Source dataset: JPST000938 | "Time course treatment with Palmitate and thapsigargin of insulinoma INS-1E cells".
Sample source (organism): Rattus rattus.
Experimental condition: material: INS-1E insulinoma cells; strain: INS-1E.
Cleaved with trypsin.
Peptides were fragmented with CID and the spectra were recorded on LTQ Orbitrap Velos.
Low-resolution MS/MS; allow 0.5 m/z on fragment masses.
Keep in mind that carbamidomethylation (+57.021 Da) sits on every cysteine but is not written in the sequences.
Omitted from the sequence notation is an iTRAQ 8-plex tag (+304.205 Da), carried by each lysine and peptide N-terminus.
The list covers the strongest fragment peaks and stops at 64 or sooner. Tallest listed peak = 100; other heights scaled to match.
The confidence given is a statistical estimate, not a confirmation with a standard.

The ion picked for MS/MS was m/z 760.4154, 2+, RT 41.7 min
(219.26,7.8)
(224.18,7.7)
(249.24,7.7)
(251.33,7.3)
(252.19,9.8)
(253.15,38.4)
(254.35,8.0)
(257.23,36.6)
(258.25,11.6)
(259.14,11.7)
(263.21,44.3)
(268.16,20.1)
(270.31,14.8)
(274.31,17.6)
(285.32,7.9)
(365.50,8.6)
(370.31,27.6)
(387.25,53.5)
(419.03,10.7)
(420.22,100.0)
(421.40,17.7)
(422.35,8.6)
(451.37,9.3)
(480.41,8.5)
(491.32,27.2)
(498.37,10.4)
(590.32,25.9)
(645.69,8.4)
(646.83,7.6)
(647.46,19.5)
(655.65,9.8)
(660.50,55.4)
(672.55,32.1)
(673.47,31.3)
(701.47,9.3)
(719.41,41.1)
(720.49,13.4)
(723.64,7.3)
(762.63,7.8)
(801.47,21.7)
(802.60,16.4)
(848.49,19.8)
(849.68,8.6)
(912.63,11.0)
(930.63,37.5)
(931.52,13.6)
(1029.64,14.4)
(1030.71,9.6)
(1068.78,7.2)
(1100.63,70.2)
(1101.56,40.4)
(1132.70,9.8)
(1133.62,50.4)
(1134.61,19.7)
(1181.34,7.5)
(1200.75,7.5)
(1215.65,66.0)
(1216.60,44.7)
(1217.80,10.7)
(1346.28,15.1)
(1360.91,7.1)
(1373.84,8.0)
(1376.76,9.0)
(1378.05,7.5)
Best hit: DAVEEGLDIVR
Est. probability: 99%
Close rivals: none
Modified residues: only the fixed ones
Precursor mass error: -2.2 ppm
Share of listed intensity explained: 53%
Cleavages seen: 7 of 10
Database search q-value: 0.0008
Protein: Guanylyl cyclase C (Gucy2c, P23897)
Measured neutral mass: 1518.816 Da
Residues whose order the peaks leave open: G6-D8, V10-R11
Assigned peaks: y2-NH3+ = 257.23, y2+ = 274.31, y3-NH3+ = 370.31, y3+ = 387.25, b1+ = 420.22, b1+ 13C = 421.40, b2+ = 491.32, b3+ = 590.32, y6+ = 672.55, b4-H2O+ = 701.47, b4+ = 719.41, b4+ 13C = 720.49, y7+ = 801.47, b5+ = 848.49, b5+ 13C = 849.68, y8+ = 930.63, y8+ 13C = 931.52, y9+ = 1029.64, y9+ 13C = 1030.71, y10+ = 1100.63, y10+ 13C = 1101.56, b8+ = 1133.62, b8+ 13C = 1134.61